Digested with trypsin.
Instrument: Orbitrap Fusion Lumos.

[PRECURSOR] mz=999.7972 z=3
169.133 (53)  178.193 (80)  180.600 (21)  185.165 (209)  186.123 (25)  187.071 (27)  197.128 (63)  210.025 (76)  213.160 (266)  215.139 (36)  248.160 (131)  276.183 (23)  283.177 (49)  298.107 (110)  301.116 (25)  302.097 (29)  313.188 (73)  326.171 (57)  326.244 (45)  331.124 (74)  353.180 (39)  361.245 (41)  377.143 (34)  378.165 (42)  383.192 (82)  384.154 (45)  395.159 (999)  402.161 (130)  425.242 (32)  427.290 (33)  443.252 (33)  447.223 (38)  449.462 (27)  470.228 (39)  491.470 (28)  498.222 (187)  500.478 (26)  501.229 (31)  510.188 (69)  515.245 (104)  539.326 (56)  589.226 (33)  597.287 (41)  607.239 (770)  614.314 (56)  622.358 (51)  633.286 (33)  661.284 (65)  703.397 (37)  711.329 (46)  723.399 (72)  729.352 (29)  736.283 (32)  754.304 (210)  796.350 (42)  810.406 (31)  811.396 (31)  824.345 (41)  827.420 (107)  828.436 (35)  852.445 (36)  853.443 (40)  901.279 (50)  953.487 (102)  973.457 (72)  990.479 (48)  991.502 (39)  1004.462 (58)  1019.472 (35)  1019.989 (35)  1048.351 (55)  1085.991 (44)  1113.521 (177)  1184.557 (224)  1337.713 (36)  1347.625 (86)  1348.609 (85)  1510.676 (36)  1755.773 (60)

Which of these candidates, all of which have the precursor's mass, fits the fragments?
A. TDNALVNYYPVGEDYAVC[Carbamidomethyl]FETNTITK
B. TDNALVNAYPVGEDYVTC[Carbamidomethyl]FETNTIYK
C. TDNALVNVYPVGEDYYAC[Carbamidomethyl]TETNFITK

TDNALVNVYPVGEDYYAC[Carbamidomethyl]TETNFITK, candidate C. Matches (b and y ions) = 8 for A, 4 for B and 18 for C.

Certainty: firm
Fragment matches: 248.160 y2 | 301.116 internal DNA | 302.097 internal GED | 313.188 internal VNV | 331.124 b3 | 361.245 y3 | 383.192 internal PVGE | 384.154 b4-H2O | 402.161 b4 | 498.222 b5-NH3 | 515.245 b5 | 597.287 b6-NH3 | 614.314 b6 | 622.358 y5 | 661.284 internal PVGEDY | 711.329 b7-NH3 | 723.399 y6 | 810.406 b8-NH3 | 827.420 b8 | 852.445 y7 | 953.487 y8 | 973.457 b9-NH3 | 990.479 b9 | 1004.462 y17(2+) | 1085.991 y18(2+) | 1113.521 y9 | 1184.557 y10 | 1347.625 y11 | 1510.676 y12